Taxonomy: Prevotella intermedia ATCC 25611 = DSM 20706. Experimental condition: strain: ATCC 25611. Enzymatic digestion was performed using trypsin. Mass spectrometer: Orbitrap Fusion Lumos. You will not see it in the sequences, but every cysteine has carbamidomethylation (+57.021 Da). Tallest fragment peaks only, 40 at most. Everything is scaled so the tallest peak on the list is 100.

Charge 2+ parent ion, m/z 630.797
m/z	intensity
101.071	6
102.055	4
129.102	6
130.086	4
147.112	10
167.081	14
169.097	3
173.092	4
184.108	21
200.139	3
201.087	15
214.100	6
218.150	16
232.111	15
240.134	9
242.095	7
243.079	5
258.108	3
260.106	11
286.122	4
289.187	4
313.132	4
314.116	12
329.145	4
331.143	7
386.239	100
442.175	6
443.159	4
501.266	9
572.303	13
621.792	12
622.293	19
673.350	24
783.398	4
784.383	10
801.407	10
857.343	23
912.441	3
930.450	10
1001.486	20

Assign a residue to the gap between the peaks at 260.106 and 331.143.
Spacing 71.037 -> alanine (A), residue mass 71.037.

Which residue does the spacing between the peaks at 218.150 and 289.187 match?
The two peaks differ by 71.037; this matches alanine (A), residue mass 71.037.

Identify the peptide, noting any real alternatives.
QMAEQTADPAAK
Match confidence: 0.99

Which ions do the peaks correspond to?
a1 at 101.071 | immonium E at 102.055 | y1-H2O at 129.102 | y1-NH3 at 130.086 | y1 at 147.112 | int(PA) at 169.097 | int(TA) at 173.092 | y2-H2O at 200.139 | int(AE) at 201.087 | y2 at 218.150 | a2 at 232.111 | int(PAA) at 240.134 | b2-H2O at 242.095 | b2-NH3 at 243.079 | int(EQ) at 258.108 | b2 at 260.106 | y3 at 289.187 | b3-H2O at 313.132 | b3-NH3 at 314.116 | int(AEQ) at 329.145 | b3 at 331.143 | y4 at 386.239 | b4-H2O at 442.175 | b4-NH3 at 443.159 | y5 at 501.266 | y6 at 572.303 | precursor-H2O^2 at 621.792 | y7 at 673.350 | y8-H2O at 783.398 | y8-NH3 at 784.383 | y8 at 801.407 | b8-H2O at 857.343 | y9-H2O at 912.441 | y9 at 930.450 | y10 at 1001.486

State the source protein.
Outer membrane protein beta-barrel domain-containing protein (CTM59_11405, A0A2M8TIR3), residues 264 to 275 (other genes whose proteins hold it: 1).

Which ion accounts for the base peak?
m/z 386.239, ion y4, the last 4 residues (PAAK), charge 1+.

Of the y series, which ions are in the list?
y1, y2, y3, y4, y5, y6, y7, y8, y9 and y10.

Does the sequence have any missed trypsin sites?
No.